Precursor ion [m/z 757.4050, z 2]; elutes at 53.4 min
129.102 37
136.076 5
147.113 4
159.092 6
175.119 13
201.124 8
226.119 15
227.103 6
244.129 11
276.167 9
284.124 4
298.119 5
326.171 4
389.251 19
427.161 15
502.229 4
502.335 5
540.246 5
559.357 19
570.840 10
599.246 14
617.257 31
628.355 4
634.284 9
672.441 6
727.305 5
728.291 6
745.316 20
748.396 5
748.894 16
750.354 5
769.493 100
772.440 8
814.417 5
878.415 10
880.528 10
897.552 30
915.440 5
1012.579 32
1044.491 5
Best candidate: [Gln->pyro-Glu]-QFDKDQPLGILTR (very strong, 99%)
Modifications: cyclisation to pyroglutamate on the N-terminus; Precursor mass error: +1.2 ppm; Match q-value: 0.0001; From protein: L-threonylcarbamoyladenylate synthase (slr0006, Q55667); Observed mass: 1512.795 Da
Peaks accounted for: 769.49 [y7], 1012.58 [y9], 617.26 [b5], 897.55 [y8], 745.32 [b6], 389.25 [y3], 559.36 [y5], 748.89 [prec-NH3++], 226.12 [internal-QP], 599.25 [b5-H2O], 175.12 [y1], 244.13 [internal-DK], 570.84 [y10++], 880.53 [y8-NH3], 276.17 [y2], 672.44 [y6], 728.29 [b6-NH3], 727.31 [b6-H2O], 502.34 [y4], 748.40 [prec-H2O++], 502.23 [b4], 628.36 [y11++]

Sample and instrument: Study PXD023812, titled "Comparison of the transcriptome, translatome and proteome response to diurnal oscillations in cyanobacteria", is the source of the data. Taxonomy: Synechocystis sp. PCC 6803 substr. GT-I. Recorded for this sample: strain: PCC 6803 substrain GT-I; material: cells; medium: BG-11; setting: turbidostat photobioreactor, artificial day-night light regime, 7% CO2. Peptides were generated by digestion with trypsin. MS2 spectra: HCD, acquired on Q Exactive HF.